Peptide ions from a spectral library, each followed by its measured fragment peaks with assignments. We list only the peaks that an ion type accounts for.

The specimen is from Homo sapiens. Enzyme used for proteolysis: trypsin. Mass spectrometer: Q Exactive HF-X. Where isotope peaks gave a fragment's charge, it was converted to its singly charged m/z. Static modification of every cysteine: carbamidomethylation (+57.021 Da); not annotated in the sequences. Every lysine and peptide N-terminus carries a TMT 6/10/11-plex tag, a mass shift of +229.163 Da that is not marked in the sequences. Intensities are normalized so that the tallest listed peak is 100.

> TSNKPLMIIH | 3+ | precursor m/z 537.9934
110.071/49[immonium H] 156.077/66[y(1)] 230.170/100[intact tag] 269.161/6[y(2)] 861.556/9[a(4)] 889.550/39[b(4)] 1071.693/39[a(6)] 1099.688/80[b(6)] 1202.735/26[a(7)] 1230.729/56[b(7)]
Certainty: 95%

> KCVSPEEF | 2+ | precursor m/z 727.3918
120.081/12[immonium F] 166.086/12[y(1)] 185.092/5[int SP] 199.108/13[int PE-CO] 227.103/24[int PE] 230.170/74[intact tag] 277.118/20[y(2)-H2O] 314.135/6[int SPE] 356.145/15[int PEE] 521.224/12[y(4)]
587.428/13[b(1)] 719.463/26[a(2)] 747.459/39[b(2)] 818.532/79[a(3)] 846.527/48[b(3)] 905.564/51[a(4)] 915.549/23[b(4)-H2O] 933.560/100[b(4)] 1030.612/6[b(5)] 1131.660/56[a(6)]
1159.655/80[b(6)] 1260.703/27[a(7)] 1288.698/40[b(7)] 1453.774/82[prec]
Certainty: 99%